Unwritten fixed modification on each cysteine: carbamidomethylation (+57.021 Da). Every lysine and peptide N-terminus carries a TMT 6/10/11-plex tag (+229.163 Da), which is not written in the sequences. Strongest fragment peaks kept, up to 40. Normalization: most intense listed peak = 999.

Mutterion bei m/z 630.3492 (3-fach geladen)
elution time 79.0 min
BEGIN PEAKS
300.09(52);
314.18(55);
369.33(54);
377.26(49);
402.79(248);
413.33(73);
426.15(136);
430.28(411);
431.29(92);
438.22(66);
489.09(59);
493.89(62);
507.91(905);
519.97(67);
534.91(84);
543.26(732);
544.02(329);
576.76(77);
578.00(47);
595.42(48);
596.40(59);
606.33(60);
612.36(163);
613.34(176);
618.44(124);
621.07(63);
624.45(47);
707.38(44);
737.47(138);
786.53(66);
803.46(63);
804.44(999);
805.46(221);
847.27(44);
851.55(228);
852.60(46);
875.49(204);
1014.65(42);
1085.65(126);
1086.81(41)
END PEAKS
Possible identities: {"ALPLLNYAPTTQN(deam)SR": "moderate", "ALPLLNYAPTTQ(deam)NSR": "very low"}
Source protein: Phycobilisome rod-core linker polypeptide (Synpcc7942_2030, Q31LK9)
Protein's organism: Synechococcus elongatus
What each peak is, taking the likeliest candidate: 377.26 y3; 606.33 y5; 707.38 y6; 804.44 y7; 402.79 y7++; 875.49 y8; 438.22 y8++; 519.97 y9++; 576.76 y10++; 624.45 b4; 737.47 b5; 851.55 b6; 1014.65 b7; 507.91 b7++; 1085.65 b8; 543.26 b8++; 596.40 a4; 805.46 y7 M+1; 852.60 b6 M+1; 1086.81 b8 M+1

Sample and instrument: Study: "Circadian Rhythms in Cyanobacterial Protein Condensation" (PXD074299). The sample analysed here came from Synechococcus elongatus PCC 7942 = FACHB-805. Sample details: strain: PCC 7942; time: dawn; extract: soluble supernatant fraction. The protease used was trypsin. The fragmentation method was CID, and the measurements were made on Orbitrap Fusion Lumos. Fragment tolerance: 0.5 m/z.